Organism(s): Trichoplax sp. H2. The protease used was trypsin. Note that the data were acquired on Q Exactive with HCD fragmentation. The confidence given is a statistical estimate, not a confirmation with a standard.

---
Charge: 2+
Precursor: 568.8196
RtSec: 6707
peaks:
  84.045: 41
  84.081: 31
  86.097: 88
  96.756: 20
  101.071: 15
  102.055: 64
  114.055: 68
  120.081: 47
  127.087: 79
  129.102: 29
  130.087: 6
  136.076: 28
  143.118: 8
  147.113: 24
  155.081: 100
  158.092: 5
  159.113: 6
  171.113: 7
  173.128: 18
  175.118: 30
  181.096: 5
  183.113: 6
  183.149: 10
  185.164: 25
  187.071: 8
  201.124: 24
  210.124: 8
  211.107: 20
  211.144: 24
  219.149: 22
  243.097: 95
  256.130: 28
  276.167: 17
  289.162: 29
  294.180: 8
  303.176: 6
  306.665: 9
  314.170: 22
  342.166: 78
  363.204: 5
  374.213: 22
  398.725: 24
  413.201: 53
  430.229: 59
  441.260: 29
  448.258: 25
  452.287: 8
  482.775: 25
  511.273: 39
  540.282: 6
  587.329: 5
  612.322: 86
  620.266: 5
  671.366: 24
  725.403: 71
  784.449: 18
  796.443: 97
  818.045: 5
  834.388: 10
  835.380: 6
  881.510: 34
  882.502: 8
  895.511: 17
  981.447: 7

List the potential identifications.
GPTPLLQPGEK, probability 99%

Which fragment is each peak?
84.045 (immonium E-H2O); 84.081 (immonium K-NH3); 86.097 (immonium L/I); 101.071 (immonium Q); 102.055 (immonium E); 127.087 (a2); 129.102 (y1-H2O); 130.087 (y1-NH3); 147.113 (y1); 155.081 (b2); 256.130 (b3); 413.201 (y4-NH3); 430.229 (y4); 441.260 (y8 2+); 448.258 (b5-H2O); 452.287 (int(PLLQ)); 482.775 (y9-H2O 2+); 540.282 (y5-H2O); 671.366 (y6); 784.449 (y7); 881.510 (y8)